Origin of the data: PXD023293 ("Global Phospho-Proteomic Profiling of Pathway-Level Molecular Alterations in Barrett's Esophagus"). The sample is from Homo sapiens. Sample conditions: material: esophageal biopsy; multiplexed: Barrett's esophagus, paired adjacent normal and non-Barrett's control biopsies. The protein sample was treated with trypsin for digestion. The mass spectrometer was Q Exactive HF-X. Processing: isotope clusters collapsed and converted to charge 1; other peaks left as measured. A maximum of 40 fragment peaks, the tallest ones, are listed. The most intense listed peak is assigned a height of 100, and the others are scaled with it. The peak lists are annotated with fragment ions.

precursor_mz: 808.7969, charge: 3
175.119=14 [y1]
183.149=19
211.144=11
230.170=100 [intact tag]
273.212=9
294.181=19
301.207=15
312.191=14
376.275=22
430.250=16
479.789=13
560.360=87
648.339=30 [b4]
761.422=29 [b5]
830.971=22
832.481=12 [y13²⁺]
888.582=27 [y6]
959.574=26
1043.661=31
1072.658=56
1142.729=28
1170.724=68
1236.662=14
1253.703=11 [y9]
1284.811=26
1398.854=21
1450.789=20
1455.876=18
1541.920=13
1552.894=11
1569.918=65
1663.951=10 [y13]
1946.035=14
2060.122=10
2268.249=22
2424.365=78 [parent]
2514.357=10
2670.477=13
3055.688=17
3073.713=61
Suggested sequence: [TMT6plex]-STTELPLTVSYDK[TMT6plex]VSLGR (prob. 0.90)
Chemical formula: C102[13C]8H184N24[15N]2O34
Bond coverage: 5 of 17
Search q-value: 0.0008
Protein match: Lipid scramblase CLPTM1L (CLPTM1L, Q96KA5)
Location: 231-248
Protein's organism: Homo sapiens
Neutral mass: 2423.369 Da